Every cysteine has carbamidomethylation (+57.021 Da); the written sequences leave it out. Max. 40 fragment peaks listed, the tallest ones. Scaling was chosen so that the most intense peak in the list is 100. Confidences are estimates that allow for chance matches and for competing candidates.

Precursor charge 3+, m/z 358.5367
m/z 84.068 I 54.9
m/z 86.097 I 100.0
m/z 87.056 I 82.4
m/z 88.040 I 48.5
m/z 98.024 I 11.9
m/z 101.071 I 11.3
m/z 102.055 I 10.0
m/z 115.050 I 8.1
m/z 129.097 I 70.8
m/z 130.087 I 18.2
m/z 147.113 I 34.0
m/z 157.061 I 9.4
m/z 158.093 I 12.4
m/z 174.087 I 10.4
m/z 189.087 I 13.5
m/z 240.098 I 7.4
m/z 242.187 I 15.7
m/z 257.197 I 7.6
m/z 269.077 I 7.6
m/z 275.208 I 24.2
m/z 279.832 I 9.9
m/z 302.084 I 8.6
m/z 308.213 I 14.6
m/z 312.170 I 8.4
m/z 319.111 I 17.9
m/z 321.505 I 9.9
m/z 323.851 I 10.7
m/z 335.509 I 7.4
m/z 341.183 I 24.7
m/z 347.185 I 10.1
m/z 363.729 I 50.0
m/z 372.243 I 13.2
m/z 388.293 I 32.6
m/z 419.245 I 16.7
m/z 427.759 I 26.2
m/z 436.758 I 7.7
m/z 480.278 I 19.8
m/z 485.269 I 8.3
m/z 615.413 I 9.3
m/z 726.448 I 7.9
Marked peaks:
- y1, 147.11
- y2, 275.21
- y3, 388.29
- y5, 615.41
- y5++, 308.21
- y6++, 372.24
- y7++, 436.76
- y8++, 480.28
- y1-NH3, 130.09
- y2-H2O, 257.20
- y6-NH3, 726.45
- y6-NH3++, 363.73
- y7-H2O++, 427.76
- a1, 87.06
- a2, 174.09
- int(LK), 242.19
- imm(L/I), 86.10
- imm(Q), 101.07
- imm(E), 102.06
Plausible peptides:
* NSEQNILKK, very high, 99%
PTMs: none; Calculated mass: 1072.5877 Da; Error: +0.6 ppm; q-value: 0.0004; Protein: Vitellogenin-A1 (LOC108714181, A0A1L8GLM1); Residues: 937-945; Species: Xenopus laevis; Order not shown by the fragments: N5-I6

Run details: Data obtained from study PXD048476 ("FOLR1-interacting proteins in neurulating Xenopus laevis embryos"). Material from Xenopus laevis was analysed. The protease used was trypsin. Acquired on Q Exactive.